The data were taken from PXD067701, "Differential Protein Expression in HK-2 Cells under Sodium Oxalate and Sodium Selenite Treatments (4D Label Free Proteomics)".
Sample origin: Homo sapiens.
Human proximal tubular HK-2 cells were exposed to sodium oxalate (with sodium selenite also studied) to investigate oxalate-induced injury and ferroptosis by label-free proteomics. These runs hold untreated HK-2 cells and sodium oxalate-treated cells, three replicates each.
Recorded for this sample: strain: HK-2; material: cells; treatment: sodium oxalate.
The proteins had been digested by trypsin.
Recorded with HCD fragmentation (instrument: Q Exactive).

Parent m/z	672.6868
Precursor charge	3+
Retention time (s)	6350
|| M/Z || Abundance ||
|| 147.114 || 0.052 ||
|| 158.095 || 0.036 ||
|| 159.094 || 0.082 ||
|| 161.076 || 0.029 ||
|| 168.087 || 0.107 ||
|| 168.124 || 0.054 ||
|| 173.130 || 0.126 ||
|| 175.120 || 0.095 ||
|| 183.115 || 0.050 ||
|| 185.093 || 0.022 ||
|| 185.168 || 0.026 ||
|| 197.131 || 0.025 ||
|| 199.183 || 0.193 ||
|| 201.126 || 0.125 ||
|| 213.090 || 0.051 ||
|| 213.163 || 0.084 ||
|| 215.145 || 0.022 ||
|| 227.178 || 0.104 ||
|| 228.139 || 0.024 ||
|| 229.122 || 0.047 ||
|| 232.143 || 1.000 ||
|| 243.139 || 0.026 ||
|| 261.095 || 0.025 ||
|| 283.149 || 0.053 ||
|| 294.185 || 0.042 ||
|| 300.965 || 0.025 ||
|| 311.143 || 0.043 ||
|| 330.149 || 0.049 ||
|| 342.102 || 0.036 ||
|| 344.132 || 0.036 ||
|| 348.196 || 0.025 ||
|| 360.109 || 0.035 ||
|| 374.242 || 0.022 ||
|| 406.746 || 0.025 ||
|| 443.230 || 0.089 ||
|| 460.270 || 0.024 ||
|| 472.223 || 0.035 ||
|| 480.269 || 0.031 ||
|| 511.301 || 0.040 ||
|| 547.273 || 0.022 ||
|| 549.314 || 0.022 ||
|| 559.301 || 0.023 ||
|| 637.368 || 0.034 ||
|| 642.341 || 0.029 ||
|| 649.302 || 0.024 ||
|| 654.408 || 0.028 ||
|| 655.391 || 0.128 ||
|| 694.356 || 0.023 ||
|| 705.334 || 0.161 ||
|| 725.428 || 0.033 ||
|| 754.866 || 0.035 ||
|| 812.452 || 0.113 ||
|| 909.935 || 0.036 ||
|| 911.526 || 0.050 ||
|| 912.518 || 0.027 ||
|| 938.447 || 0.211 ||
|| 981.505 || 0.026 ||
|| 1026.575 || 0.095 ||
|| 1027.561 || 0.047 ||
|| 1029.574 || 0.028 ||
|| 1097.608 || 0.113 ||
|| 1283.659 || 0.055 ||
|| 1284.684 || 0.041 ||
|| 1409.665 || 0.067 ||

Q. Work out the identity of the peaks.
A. y1 = 147.114; y3 = 374.242; y4 = 511.301; y6 = 725.428; y7 = 812.452; y8 = 911.526; y9 = 1026.575; y10 = 1097.608; y11 = 1283.659; y11++ = 642.341; b2 = 227.178; a2 = 199.183; internal-WADV = 472.223; W immonium = 159.094

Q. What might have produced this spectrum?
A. LLEDDFWADVSTLHVQK, probability 99%

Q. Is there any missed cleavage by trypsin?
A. There are none.

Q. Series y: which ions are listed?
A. y1, y3, y4, y6, y7, y8, y9, y10 and y11.